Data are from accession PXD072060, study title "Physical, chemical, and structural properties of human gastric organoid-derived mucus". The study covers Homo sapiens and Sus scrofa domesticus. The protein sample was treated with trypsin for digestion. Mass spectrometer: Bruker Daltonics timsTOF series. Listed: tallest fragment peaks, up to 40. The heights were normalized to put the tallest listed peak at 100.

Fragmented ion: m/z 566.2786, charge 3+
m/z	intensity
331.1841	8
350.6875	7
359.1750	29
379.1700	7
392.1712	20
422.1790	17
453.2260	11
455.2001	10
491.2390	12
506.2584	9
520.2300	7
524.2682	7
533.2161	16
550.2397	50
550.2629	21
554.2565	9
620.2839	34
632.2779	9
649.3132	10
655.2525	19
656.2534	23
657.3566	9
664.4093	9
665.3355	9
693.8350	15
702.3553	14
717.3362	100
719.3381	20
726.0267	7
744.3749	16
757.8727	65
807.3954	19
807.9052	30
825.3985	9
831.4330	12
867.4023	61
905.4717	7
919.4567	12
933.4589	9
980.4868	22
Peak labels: y6^2+ 359.1750 | y3 392.1712 | y4 491.2390 | y5 620.2839 | y6 717.3362 | b7 867.4023 | b8 980.4868
Ranking:
1. VLHSWEDIPEVGC(+57.02)R (prob. 0.90)
Calculated mass: 1695.8039 Da
Error: +5.9 ppm
Matched intensity: 36%
Backbone bonds with an ion: 5 of 13
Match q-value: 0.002
Observed mass: 1695.814 Da
Order taken from the database: V1-D7, G12-R14